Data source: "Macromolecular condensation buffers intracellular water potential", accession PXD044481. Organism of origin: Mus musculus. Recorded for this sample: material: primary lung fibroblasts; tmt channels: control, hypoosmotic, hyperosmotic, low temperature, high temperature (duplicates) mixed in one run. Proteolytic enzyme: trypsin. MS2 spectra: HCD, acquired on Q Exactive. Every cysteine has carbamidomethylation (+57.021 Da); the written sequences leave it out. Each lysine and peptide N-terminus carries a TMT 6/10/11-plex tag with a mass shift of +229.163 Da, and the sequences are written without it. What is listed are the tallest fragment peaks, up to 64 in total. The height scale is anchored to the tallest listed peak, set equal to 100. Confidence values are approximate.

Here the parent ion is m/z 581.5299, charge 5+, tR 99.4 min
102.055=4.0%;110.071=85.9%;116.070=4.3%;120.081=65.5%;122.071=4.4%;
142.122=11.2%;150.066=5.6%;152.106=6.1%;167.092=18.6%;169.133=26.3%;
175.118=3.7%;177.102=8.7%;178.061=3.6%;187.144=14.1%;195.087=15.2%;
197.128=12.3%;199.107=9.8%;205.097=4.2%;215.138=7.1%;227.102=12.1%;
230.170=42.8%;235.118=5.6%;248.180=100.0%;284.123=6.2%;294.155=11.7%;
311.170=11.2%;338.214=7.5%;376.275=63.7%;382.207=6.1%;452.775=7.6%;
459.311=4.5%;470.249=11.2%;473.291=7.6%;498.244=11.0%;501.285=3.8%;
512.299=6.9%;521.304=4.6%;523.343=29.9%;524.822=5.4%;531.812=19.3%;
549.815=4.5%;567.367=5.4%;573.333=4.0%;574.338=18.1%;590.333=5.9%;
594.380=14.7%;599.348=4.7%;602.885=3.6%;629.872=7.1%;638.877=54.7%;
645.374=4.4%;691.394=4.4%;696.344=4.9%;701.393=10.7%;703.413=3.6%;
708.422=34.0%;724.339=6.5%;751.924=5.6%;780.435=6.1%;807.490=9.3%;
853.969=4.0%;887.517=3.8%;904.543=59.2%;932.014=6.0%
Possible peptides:
* LTSTATKDPEGFVGHPVNAFK 99%
Mods: only the fixed ones | Molecular formula: C124[13C]12H214N29[15N]3O37 | Mass error: -1.0 ppm | Cleavages seen: 13 of 20 | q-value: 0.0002 | Source protein: Prolyl 4-hydroxylase subunit alpha-1 (P4ha1, Q60715) | Stretches of unproven order: L1-A5, T6-D8, P9-E10
Fragment matches: 376.275 -> y_1+; 523.343 -> y_2+; 594.380 -> y_3+; 708.422 -> y_4+; 807.490 -> y_5+; 904.543 -> y_6+; 452.775 -> y_6++; 521.304 -> y_7++; 549.815 -> y_8++; 599.348 -> y_9++; 701.393 -> y_11++; 703.413 -> b_5+; 638.877 -> b_8++; 751.924 -> b_10++; 780.435 -> b_11++; 853.969 -> b_12++; 932.014 -> b_14++; 691.394 -> y_4-NH3+; 887.517 -> y_6-NH3+; 629.872 -> b_8-H2O++; 167.092 -> internal-GH-CO; 169.133 -> internal-PV-CO; 177.102 -> internal-GF-CO; 195.087 -> internal-GH; 197.128 -> internal-PV; 199.107 -> internal-PE-CO; 205.097 -> internal-GF; 227.102 -> internal-PE; 235.118 -> internal-HP; 284.123 -> internal-PEG; 294.155 -> internal-VGH; 311.170 -> internal-PVN; 382.207 -> internal-PVNA; 459.311 -> internal-TK; 473.291 -> internal-KD; 574.338 -> internal-TKD; 645.374 -> internal-ATKD; 102.055 -> immonium E; 110.071 -> immonium H; 120.081 -> immonium F; 230.170 -> intact tag